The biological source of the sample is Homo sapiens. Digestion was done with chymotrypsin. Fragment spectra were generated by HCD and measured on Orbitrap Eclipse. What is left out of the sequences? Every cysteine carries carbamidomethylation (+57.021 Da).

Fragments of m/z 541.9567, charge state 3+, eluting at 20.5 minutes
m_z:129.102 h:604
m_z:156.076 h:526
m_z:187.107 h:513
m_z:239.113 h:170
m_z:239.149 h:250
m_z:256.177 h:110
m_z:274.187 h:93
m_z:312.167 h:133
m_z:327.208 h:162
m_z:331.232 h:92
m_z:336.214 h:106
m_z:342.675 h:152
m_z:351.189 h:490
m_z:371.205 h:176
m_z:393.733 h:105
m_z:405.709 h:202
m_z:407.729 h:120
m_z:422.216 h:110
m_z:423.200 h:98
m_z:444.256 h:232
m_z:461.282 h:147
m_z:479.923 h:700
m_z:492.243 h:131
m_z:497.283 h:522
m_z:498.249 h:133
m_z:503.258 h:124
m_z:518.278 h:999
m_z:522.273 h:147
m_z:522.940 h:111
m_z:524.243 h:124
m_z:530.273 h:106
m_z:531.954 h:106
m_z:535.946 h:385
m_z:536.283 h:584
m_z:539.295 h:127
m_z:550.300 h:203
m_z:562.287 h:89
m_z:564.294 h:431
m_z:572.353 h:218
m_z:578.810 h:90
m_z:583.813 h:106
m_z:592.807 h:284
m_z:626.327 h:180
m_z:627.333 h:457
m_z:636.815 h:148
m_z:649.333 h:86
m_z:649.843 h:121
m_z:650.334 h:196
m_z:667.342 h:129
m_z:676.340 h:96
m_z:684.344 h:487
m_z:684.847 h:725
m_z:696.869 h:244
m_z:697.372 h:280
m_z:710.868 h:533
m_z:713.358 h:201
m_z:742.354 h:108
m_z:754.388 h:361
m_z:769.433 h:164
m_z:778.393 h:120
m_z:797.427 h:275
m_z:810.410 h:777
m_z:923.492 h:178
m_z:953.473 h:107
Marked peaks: 187.107 [y2+ +PA]; 497.283 [y5+ +GPR]; 626.327 [y6+ +E]; 713.358 [y7+ +S]; 810.410 [y8+ +P]; 405.709 [y8++]; 923.492 [y9+ +L]; 583.813 [y11++ +SR]; 627.333 [y12++ +S]; 684.847 [y13++ +D]; 256.177 [b2+ +VR]; 371.205 [b3+ +D]; 351.189 [b6++ +SSR]; 407.729 [b7++ +L]; 564.294 [b10++ +PSE]; 592.807 [b11++ +G]; 676.340 [y13-NH3++]; 754.388 [y14-NH3++]; 239.149 [b2-NH3+]; 684.344 [b6-NH3+]; 342.675 [b6-NH3++]; 797.427 [b7-NH3+]; 710.868 [b13-NH3++]; 536.283 [prec-NH3+++]; 444.256 [internal SSRL]
Assignment: VRDSSRLPSEGPRPA
Confidence: near certain
Modified residues: none
Theoretical neutral mass: 1622.8489 Da
Error: -0.4 ppm
Matched intensity: 52%
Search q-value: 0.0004
From protein: Flavin reductase (NADPH) (BLVRB, P30043)
Organism: Homo sapiens
Measured neutral mass: 1622.848 Da
Cleavage: one end was not made by the enzyme